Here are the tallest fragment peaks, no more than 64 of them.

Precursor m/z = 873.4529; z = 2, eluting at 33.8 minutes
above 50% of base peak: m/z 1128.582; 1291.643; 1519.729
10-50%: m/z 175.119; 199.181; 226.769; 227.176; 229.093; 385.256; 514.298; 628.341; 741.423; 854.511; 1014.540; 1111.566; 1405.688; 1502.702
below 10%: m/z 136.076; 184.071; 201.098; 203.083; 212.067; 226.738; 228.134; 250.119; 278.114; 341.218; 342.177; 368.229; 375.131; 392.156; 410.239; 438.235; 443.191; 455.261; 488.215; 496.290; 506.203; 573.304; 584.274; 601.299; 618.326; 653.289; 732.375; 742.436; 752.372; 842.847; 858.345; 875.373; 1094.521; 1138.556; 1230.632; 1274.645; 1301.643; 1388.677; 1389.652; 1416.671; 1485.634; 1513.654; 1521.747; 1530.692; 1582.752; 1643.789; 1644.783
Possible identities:
1. LINNYNC[Carbamidomethyl]LLNEPLR, probability 0.99
Theoretical neutral mass: 1744.8930 Da | Precursor error: -1.0 ppm | Intensity explained: 81% | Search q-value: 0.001 | Precursor neutral mass: 1744.891 Da | Cleavage: one end was not made by the enzyme
Marked peaks: Imm-Y (136.076) | y1+ (175.119) | a2+ (199.181) | internal NN-CO (201.098) | b2+ (227.176) | internal IN (228.134) | internal NN (229.093) | internal NY-CO (250.119) | internal NY (278.114) | b3+ (341.218) | internal INN (342.177) | y3-NH3+ (368.229) | y3+ (385.256) | internal NNY (392.156) | b4-NH3+ (438.235) | b4+ (455.261) | y4-H2O+ (496.290) | y4+ (514.298) | b5-NH3+ (601.299) | b5+ (618.326) | y5+ (628.341) | y6+ (741.423) | y7+ (854.511) | b7-NH3+ (875.373) | y8+ (1014.540) | y9-NH3+ (1111.566) | y9+ (1128.582) | y10+ (1291.643) | y11+ (1405.688) | y12-NH3+ (1502.702) | y12+ (1519.729)

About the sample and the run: Pooled venom per species (30 µg) reduced, alkylated, FASP trypsin digestion, StageTip C18 desalting; 100 ng injected in triplicate on PepMap Neo C18 nanoLC, Orbitrap Exploris 480, positive DDA top-20 HCD. Experimental condition: material: venom (pooled per species); extract: in-solution tryptic digest (FASP); setting: wild-caught, Amazon rainforest. Proteolysis: trypsin. Mass spectrometer used: Orbitrap Exploris 480.